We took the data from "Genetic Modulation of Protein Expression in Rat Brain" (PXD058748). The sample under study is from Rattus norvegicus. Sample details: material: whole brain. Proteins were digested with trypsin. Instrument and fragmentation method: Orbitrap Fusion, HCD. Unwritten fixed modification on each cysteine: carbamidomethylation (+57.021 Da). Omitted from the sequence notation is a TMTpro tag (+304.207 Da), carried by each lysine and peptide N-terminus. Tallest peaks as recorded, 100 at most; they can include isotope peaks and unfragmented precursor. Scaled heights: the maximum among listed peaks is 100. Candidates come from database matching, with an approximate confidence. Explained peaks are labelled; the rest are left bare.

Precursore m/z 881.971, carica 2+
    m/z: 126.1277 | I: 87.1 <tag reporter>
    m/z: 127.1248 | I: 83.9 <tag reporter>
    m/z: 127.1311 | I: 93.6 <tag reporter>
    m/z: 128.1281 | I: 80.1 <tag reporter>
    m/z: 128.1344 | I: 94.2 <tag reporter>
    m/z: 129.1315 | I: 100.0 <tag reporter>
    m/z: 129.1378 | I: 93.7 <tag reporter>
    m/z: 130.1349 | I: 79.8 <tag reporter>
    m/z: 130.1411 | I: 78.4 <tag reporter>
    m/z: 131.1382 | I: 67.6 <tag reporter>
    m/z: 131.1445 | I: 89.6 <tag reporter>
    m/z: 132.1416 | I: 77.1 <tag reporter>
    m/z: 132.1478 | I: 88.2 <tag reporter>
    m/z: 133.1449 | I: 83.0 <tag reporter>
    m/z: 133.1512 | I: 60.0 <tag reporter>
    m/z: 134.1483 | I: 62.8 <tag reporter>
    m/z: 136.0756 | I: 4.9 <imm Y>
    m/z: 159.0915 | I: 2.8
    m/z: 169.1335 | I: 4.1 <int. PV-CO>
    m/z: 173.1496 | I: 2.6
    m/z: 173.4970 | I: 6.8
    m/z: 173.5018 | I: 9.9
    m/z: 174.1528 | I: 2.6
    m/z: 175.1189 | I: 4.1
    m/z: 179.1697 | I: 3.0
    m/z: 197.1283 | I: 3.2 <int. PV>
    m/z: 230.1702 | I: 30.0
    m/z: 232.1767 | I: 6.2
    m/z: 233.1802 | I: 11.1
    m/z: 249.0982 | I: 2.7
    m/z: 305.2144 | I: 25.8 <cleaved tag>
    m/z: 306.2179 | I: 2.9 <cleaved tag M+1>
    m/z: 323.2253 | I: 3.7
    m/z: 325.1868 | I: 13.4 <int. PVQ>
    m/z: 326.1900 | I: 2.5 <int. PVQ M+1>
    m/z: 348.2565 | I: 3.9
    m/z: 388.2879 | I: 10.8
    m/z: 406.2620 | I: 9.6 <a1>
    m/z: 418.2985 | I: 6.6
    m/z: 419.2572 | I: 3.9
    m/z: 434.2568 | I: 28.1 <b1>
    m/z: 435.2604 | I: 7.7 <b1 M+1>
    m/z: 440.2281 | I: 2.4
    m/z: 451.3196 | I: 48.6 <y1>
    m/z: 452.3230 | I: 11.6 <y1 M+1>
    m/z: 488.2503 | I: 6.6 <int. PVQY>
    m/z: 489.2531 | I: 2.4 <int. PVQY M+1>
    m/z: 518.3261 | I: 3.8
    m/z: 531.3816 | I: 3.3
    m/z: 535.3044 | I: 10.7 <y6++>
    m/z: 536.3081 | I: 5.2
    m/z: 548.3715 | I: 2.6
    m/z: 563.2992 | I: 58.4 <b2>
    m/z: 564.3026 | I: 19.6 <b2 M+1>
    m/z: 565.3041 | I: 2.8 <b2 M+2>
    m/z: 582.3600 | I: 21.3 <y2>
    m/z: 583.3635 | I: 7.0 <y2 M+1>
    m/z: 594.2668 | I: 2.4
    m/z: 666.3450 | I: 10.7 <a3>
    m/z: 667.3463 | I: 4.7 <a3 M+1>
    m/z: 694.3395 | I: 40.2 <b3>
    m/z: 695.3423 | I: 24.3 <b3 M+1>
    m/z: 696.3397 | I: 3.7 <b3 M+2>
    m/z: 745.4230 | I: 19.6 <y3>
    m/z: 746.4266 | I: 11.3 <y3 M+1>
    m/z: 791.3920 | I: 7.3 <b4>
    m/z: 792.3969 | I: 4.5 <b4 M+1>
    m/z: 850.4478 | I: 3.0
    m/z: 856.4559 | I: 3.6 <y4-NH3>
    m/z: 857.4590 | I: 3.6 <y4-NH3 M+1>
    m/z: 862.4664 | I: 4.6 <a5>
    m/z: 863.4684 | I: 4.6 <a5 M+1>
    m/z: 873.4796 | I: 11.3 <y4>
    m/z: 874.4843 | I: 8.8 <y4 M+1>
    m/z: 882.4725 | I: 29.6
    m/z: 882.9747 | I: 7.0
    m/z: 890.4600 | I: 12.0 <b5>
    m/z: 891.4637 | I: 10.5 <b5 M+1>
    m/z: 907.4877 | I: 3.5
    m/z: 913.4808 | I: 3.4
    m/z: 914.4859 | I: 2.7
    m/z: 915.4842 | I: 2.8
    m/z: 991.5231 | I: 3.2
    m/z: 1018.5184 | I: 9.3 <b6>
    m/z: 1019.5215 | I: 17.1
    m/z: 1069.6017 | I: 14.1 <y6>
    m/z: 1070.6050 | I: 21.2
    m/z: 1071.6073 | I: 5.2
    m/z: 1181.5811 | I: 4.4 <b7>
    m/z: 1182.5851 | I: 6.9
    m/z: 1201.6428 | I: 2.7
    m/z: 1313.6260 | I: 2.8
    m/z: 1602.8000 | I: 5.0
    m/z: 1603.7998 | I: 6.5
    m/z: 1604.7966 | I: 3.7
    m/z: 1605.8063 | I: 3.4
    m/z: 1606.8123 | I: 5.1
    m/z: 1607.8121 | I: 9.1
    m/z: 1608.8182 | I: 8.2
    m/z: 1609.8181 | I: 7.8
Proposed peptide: EEMPVQYMK
Confidence in the match: 0.99
PTMs: only the fixed ones; Molecular formula: C66[13C]14H129N13[15N]4O22S2; Intensity explained: 86%; Backbone bonds with an ion: 8 of 8; Protein match: Beta-hexosaminidase subunit alpha (Hexa, Q641X3); Position in protein: 393-401; Taxon: Rattus norvegicus; Measured neutral mass: 1761.927 Da; Stretches of unproven order: none